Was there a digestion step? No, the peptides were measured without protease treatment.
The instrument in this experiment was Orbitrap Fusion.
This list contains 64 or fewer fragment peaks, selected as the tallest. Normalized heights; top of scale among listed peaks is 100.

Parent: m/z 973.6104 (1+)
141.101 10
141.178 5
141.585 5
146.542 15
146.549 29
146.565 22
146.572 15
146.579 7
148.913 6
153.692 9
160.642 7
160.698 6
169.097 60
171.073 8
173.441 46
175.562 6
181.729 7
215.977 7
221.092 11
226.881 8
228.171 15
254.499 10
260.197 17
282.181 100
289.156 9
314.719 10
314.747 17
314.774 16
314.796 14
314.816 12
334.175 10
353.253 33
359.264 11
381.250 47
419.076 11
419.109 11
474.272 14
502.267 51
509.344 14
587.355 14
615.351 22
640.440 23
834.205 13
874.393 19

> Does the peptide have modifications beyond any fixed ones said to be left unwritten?
No.

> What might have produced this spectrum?
YGIPAIVKL
Assignment confidence: 0.99

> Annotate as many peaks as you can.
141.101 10 unassigned
141.178 5 unassigned
141.585 5 unassigned
146.542 15 unassigned
146.549 29 unassigned
146.565 22 unassigned
146.572 15 unassigned
146.579 7 unassigned
148.913 6 unassigned
153.692 9 unassigned
160.642 7 unassigned
160.698 6 unassigned
169.097 60 unassigned
171.073 8 unassigned
173.441 46 unassigned
175.562 6 unassigned
181.729 7 unassigned
215.977 7 unassigned
221.092 11 b2
226.881 8 unassigned
228.171 15 unassigned
254.499 10 unassigned
260.197 17 y2
282.181 100 unassigned
289.156 9 unassigned
314.719 10 unassigned
314.747 17 unassigned
314.774 16 unassigned
314.796 14 unassigned
314.816 12 unassigned
334.175 10 b3
353.253 33 unassigned
359.264 11 y3
381.250 47 unassigned
419.076 11 unassigned
419.109 11 unassigned
474.272 14 a5
502.267 51 b5
509.344 14 unassigned
587.355 14 a6
615.351 22 b6
640.440 23 y6
834.205 13 unassigned
874.393 19 unassigned

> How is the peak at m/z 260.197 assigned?
m/z 260.197 is identified as y2, representing the last 2 residues (KL), charge 1+.

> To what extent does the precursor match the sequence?
Theoretical m/z = 973.6081, thus error = +2.4 ppm.